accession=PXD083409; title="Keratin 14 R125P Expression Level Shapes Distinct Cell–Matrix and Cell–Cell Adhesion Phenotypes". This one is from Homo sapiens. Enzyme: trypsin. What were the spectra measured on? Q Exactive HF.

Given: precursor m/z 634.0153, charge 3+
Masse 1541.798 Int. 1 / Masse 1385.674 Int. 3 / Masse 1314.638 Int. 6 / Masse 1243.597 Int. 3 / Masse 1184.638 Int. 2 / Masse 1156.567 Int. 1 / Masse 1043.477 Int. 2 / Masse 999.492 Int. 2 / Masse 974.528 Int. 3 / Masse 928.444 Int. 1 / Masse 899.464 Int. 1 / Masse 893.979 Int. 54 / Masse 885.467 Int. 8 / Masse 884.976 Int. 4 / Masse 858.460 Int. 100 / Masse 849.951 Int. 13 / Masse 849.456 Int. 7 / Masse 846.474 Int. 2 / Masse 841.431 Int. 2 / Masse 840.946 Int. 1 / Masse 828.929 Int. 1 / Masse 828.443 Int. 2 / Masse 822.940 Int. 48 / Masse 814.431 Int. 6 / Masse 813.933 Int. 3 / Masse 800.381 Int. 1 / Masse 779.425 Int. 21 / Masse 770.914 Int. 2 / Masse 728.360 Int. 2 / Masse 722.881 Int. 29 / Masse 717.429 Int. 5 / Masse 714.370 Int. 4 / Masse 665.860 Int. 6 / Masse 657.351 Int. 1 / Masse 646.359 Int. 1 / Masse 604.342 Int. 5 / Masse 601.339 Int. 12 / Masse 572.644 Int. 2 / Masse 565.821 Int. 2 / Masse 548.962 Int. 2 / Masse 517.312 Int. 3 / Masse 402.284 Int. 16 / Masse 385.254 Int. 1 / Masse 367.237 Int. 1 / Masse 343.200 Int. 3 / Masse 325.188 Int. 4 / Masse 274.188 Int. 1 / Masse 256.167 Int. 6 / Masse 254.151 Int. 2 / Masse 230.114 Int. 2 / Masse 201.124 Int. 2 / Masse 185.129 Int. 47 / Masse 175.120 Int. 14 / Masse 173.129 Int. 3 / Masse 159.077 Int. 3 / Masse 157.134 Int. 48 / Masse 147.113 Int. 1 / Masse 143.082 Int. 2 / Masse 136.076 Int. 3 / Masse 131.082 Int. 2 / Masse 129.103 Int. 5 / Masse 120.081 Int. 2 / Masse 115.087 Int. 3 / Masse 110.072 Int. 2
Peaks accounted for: 115.087 AA-CO internal; 131.082 AS-CO internal; 143.082 AA internal; 157.134 a2; 159.077 AS internal; 173.129 SL-CO internal; 175.120 y1; 185.129 b2; 201.124 SL internal; 230.114 AAS internal; 256.167 b3; 274.188 y2; 325.188 b4-H2O; 343.200 b4; 385.254 y3-NH3; 402.284 y3; 517.312 y4; 548.962 y14+++; 565.821 y9++; 572.644 y15+++; 601.339 y10++; 604.342 y5; 657.351 y11-NH3++; 665.860 y11++; 714.370 y12-NH3++; 717.429 y6; 722.881 y12++; 770.914 y13-NH3++; 779.425 y13++; 813.933 b15++; 814.431 y14-NH3++; 822.940 y14++; 846.474 y7; 849.456 y15-H2O++; 849.951 y15-NH3++; 858.460 y15++; 884.976 y16-H2O++; 885.467 y16-NH3++; 893.979 y16++; 974.528 y8; 1184.638 y10-NH3
Possible peptides:
- LAASLNEARQELSDKVR 0.99
Theoretical neutral mass: 1899.0174 Da | Mass error: +3.5 ppm | Species: Homo sapiens